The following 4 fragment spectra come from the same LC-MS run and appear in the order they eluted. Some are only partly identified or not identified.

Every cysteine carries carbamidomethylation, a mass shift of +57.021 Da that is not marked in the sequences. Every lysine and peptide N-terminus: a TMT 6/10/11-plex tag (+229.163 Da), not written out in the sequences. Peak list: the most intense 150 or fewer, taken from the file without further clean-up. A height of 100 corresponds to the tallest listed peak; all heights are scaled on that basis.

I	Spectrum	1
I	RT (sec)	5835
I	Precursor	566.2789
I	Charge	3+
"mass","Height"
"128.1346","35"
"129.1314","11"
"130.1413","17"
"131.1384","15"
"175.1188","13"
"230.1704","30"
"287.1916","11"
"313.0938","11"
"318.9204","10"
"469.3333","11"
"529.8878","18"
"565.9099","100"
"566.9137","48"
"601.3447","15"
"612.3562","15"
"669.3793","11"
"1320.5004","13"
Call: GPLDGSPY[Phospho]AQVQR, 65% / GPLDGS[Phospho]PYAQVQR, 25%
Neutral mass: 1695.815 Da
Assignments, taking the likeliest candidate: reporter ion (128.1346), reporter ion (129.1314), reporter ion (130.1413), reporter ion (131.1384), y1 (175.1188), intact tag (230.1704), b1 (287.1916), a3 (469.3333), y5 (601.3447), b4 (612.3562), b5 (669.3793)

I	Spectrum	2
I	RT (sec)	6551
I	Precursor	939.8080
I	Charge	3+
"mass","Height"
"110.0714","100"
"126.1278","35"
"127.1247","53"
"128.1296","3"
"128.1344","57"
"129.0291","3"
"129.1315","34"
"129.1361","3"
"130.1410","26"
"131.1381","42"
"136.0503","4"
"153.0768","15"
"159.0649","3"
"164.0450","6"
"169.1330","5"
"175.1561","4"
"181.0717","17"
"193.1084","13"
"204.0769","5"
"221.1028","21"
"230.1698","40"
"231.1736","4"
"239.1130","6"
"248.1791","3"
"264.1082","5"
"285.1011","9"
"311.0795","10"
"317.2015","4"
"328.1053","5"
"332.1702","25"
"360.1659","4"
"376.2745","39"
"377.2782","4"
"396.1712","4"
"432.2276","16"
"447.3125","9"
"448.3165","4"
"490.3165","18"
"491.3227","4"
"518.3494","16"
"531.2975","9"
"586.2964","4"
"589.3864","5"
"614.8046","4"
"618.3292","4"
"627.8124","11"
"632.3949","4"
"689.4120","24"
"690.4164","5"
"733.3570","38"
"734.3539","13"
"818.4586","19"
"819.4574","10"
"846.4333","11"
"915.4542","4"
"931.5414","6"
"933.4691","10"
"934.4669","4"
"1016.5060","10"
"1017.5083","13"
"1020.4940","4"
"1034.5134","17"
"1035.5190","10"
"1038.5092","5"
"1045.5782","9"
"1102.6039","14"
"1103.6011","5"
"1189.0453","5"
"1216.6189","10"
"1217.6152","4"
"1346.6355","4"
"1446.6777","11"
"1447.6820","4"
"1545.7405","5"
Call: SDVSDISTHTVTY[Phospho]GNIEGNAAK, 65% / SDVSDISTHT[Phospho]VTYGNIEGNAAK, 25% / anything else, 10%
Neutral mass: 2816.402 Da
Assignments, taking the likeliest candidate: H immonium (110.0714), reporter ion (126.1278), reporter ion (127.1247), reporter ion (128.1296), reporter ion (128.1344), reporter ion (129.1315), reporter ion (129.1361), reporter ion (130.1410), reporter ion (131.1381), internal TH-H2O (221.1028), intact tag (230.1698), intact tag 13C (231.1736), internal TH (239.1130), b1 (317.2015), y1 (376.2745), y1 13C (377.2782), b2 (432.2276), y2 (447.3125), y2 13C (448.3165), y3 (518.3494), b3 (531.2975), b9++ (586.2964), b4 (618.3292), b10-H2O++ (627.8124), y4 (632.3949), y5 (689.4120), y5 13C (690.4164), b5 (733.3570), b5 13C (734.3539), y6 (818.4586), y6 13C (819.4574), b6 (846.4333), b7-H2O (915.4542), y7 (931.5414), b7 (933.4691), b7 13C (934.4669), b8-H2O (1016.5060), b8-H2O 13C (1017.5083), b8 (1034.5134), b8 13C (1035.5190), y8 (1045.5782), y9 (1102.6039), y9 13C (1103.6011), y11 (1446.6777), y11 13C (1447.6820), y12 (1545.7405)

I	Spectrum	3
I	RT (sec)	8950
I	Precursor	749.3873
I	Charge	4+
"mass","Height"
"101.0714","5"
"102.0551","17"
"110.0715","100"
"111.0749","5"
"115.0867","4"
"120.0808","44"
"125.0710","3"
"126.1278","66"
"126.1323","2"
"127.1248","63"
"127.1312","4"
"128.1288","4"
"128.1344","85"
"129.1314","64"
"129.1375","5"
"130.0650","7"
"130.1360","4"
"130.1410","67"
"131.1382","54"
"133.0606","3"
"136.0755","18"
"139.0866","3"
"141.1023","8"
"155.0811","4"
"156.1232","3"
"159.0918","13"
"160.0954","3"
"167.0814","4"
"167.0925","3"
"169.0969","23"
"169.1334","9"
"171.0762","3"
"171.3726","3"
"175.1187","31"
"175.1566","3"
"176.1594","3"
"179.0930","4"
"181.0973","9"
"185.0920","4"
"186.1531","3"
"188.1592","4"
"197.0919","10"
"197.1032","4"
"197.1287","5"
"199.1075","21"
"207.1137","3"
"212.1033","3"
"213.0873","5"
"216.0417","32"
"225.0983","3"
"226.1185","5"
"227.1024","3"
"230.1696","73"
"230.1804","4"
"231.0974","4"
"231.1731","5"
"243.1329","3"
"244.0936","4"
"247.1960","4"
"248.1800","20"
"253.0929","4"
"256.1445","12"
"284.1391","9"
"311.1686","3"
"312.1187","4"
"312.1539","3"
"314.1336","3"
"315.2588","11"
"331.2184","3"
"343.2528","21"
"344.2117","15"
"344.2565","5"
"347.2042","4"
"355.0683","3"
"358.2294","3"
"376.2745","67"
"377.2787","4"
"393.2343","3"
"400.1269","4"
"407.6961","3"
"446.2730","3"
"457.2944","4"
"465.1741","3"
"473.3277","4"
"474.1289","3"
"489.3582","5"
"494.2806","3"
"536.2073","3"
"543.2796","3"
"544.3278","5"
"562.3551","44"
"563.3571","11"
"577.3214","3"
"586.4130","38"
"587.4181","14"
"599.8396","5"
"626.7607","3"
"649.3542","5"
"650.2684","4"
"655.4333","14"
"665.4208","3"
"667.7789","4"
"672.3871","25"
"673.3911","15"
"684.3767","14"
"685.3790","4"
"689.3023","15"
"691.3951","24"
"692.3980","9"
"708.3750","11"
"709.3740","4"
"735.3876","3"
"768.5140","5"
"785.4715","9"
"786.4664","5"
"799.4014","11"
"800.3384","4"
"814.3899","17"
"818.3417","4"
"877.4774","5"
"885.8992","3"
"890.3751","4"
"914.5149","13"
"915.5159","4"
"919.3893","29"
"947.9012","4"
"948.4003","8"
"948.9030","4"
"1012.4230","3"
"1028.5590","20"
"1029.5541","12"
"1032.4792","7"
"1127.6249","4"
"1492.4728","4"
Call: NLSQIENVHGY[Phospho]VLQSHIS[Phospho]PLK, 85% / NLSQIENVHGYVLQS[Phospho]HIS[Phospho]PLK, 10%
Modified residues: phosphorylation on Y11 and phosphorylation on S18
Elemental formula: C122[13C]8H212N32[15N]2O42P2
Share of listed intensity explained: 58%
Bond coverage: 11 of 20
Neutral mass: 2993.520 Da
Order taken from the database: H9-S18
Assignments, taking the likeliest candidate: Q immonium (101.0714), E immonium (102.0551), H immonium (110.0715), H immonium 13C (111.0749), reporter ion (126.1278), reporter ion (126.1323), reporter ion (127.1248), reporter ion (127.1312), reporter ion (128.1288), reporter ion (128.1344), reporter ion (129.1314), reporter ion (129.1375), reporter ion (130.1360), reporter ion (130.1410), reporter ion (131.1382), Y immonium (136.0755), Y(ph) immonium (216.0417), intact tag (230.1696), intact tag 13C (231.1731), b1 (344.2117), y1 (376.2745), y1 13C (377.2787), internal GY[Phospho]V (400.1269), b2 (457.2944), y2 (489.3582), b3 (544.3278), y3 (586.4130), y3 13C (587.4181), y4-H3PO4 (655.4333), b4 (672.3871), b4 13C (673.3911), y5-H3PO4 (768.5140), b5 (785.4715), b6 (914.5149), b6 13C (915.5159), b7 (1028.5590), b7 13C (1029.5541), b8 (1127.6249)

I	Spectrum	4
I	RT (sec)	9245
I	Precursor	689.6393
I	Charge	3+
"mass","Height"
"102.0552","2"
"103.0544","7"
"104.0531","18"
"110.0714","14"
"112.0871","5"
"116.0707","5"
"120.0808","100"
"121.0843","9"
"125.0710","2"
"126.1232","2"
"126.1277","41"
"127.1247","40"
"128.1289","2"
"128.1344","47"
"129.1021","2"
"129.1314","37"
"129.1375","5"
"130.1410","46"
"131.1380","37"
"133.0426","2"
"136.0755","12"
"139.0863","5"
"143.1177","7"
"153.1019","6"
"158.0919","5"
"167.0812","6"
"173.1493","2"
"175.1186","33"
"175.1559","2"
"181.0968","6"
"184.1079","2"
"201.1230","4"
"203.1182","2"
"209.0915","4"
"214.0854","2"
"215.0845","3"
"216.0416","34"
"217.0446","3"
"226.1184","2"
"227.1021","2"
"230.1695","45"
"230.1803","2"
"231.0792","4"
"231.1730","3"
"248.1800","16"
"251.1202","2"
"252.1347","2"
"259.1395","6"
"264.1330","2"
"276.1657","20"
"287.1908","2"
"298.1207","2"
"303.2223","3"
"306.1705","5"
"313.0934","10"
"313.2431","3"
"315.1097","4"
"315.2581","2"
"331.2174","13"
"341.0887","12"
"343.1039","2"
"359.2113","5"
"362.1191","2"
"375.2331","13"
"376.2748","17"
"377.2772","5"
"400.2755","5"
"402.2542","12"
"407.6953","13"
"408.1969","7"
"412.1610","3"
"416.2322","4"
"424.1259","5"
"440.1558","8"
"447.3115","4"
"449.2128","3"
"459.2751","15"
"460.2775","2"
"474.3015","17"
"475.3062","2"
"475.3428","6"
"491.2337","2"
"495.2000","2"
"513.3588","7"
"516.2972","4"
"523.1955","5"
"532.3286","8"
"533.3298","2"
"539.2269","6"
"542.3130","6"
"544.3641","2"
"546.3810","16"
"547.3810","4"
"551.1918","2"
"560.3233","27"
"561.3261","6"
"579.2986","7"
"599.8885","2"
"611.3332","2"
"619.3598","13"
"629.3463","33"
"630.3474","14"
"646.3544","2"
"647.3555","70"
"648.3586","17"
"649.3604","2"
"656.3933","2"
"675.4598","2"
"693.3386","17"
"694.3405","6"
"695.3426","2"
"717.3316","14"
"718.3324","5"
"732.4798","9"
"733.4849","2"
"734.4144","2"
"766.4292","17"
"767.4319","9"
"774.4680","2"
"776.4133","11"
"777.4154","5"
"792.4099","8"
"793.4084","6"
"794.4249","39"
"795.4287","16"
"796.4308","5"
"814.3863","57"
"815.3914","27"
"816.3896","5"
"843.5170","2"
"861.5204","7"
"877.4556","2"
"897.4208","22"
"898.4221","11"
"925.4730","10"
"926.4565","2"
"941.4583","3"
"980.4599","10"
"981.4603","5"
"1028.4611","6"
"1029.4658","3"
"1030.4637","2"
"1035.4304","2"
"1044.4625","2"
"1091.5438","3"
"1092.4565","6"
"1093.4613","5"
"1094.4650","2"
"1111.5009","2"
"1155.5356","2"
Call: TAGTSFM[Oxidation]MT[Phospho]PY[Phospho]VVTR, 95%
Modified residues: oxidation on M7, phosphorylation on T9 and phosphorylation on Y11
Elemental formula: C81[13C]4H138N19[15N]O31P2S2
Share of listed intensity explained: 76%
Bond coverage: 13 of 14
Neutral mass: 2065.896 Da
Order taken from the database: M8-T9
Assignments: M immonium (104.0531), R-NH3 immonium (112.0871), F immonium (120.0808), F immonium 13C (121.0843), reporter ion (126.1232), reporter ion (126.1277), reporter ion (127.1247), reporter ion (128.1289), reporter ion (128.1344), reporter ion (129.1314), reporter ion (129.1375), reporter ion (130.1410), reporter ion (131.1380), Y immonium (136.0755), y1-NH3 (158.0919), y1 (175.1186), internal VT (201.1230), Y(ph) immonium (216.0416), Y(ph) immonium 13C (217.0446), intact tag (230.1695), intact tag 13C (231.1730), y2-NH3 (259.1395), y2 (276.1657), a1 (303.2223), internal PY[Phospho]-CO (313.0934), internal Y[Phospho]V-CO (315.1097), b1 (331.2174), internal PY[Phospho] (341.0887), internal Y[Phospho]V (343.1039), y3 (375.2331), b2 (402.2542), y6++ (407.6953), y6++ 13C (408.1969), internal PY[Phospho]V (440.1558), y7-H3PO4++ (449.2128), b3 (459.2751), b3 13C (460.2775), y4 (474.3015), y4 13C (475.3062), a4 (532.3286), a4 13C (533.3298), internal PY[Phospho]VV (539.2269), b4-H2O (542.3130), b4 (560.3233), b4 13C (561.3261), a5 (619.3598), b5-H2O (629.3463), b5-H2O 13C (630.3474), b5 (647.3555), b5 13C (648.3586), b5 13C2 (649.3604), y5 (717.3316), y5 13C (718.3324), a6 (766.4292), a6 13C (767.4319), b6-H2O (776.4133), b6-H2O 13C (777.4154), b6 (794.4249), b6 13C (795.4287), b6 13C2 (796.4308), y6 (814.3863), y6 13C (815.3914), y6 13C2 (816.3896), b7-CH4SO (877.4556), y7-H3PO4 (897.4208), y7-H3PO4 13C (898.4221), b7 (941.4583), y8-H3PO4 (1028.4611), y8-H3PO4 13C (1029.4658), y8-H3PO4 13C2 (1030.4637), b9-H3PO4 (1155.5356)

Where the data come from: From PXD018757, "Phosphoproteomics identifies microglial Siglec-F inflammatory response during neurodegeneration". The sample under study is from Mus musculus. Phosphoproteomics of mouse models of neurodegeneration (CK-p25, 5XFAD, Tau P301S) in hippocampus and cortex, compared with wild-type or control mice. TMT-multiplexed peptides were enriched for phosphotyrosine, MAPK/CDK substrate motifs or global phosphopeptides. The sample: method: TMT labelled, phosphopeptide enrichment, LC-MS/MS; extract: phosphotyrosine enrichment. The digesting enzyme was trypsin. Ion dissociation was performed by HCD.